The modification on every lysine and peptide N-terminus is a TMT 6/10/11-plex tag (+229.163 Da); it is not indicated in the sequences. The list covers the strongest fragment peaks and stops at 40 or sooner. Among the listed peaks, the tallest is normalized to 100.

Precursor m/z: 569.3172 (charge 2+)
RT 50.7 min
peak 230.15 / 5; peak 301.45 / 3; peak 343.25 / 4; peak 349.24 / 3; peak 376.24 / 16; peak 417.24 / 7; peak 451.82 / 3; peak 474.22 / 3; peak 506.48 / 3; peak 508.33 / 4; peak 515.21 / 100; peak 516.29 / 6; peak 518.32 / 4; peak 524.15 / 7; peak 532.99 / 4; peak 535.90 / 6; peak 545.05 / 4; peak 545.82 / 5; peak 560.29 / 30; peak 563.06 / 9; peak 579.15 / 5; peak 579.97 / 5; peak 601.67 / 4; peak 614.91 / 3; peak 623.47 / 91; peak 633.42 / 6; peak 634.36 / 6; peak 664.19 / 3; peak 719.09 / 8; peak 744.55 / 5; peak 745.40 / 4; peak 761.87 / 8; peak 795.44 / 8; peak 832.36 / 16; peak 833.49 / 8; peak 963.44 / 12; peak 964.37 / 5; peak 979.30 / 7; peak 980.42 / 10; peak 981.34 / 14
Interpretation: IGDFGLMR
Reliability: very likely, 95%
Molecular formula: C48[13C]4H85N12[15N]O13S
Calculated monoisotopic mass: 1136.6215 Da
Mass error: -1.5 ppm
Intensity explained: 63%
Bonds covered: 4 of 7
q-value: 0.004
Taxon: Homo sapiens
Neutral mass: 1136.620 Da
Order not shown by the fragments: G2-D3, F4-L6
Identified fragments:
mz,ion
623.47,y5
795.44,y7
343.25,b1
515.21,b3
832.36,b6
963.44,b7
634.36,a4
560.29,parent-18^2+
516.29,b3 isotope
833.49,b6 isotope
964.37,b7 isotope

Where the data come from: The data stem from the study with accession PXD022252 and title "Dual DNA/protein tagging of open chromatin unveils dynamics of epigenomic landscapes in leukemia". The sample was prepared from Homo sapiens. The study introduces iDAPT, a combined transposase/peroxidase method that tags DNA and proteins at accessible chromatin, and uses iDAPT-MS to identify proteins bound to open chromatin. It was applied to human leukemia cell lines, including granulocytic differentiation of acute promyelocytic leukemia cells. Conditions are multiplexed by TMT labelling within each run. Sample conditions: material: nuclear lysate; extract: streptavidin enrichment of biotin-tagged chromatin proteins. The peptides come from proteins digested with trypsin. The instrument in this experiment was LTQ Orbitrap; ions were fragmented by CID. Fragments were measured at unit resolution, so match them within 0.5 m/z.